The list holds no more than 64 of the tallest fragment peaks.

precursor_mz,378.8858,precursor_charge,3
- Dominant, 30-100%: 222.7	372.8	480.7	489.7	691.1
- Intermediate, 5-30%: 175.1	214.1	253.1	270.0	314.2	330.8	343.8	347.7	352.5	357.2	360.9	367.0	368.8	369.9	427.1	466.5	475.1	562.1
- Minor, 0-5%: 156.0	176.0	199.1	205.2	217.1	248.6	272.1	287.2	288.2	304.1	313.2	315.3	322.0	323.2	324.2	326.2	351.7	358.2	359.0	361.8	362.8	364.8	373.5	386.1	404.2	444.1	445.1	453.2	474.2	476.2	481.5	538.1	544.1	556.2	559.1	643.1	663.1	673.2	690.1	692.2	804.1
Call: [+229.1629]-SSASELRR (99%)
Theoretical neutral mass: 1133.6356 Da; Mass error: -0.0 ppm; Matched intensity: 50%; Backbone bonds with an ion: 5 of 7; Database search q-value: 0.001; Protein: Protein FAM171A2 (Fam171a2, A2A699); Species: Mus musculus; Neutral mass: 1133.636 Da
Ions assigned: [(222.7, "y3++"), (691.1, "b5"), (480.7, "b7++"), (372.8, "p-H2O+++"), (175.1, "y1"), (475.1, "b3"), (427.1, "y3-NH3"), (562.1, "b4"), (404.2, "b2"), (692.2, "b5 13C"), (287.2, "y4++"), (444.1, "y3"), (476.2, "b3 13C"), (386.1, "b2-H2O")]

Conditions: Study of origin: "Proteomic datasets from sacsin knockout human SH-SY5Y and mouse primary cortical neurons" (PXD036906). Sample source (organism): Mus musculus. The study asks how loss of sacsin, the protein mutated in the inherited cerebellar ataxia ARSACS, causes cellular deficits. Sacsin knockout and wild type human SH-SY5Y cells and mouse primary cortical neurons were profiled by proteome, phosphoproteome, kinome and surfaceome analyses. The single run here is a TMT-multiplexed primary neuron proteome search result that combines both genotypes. Digested with trypsin. Peptides were fragmented with CID. The fragment scans are low resolution (about ±0.5 m/z).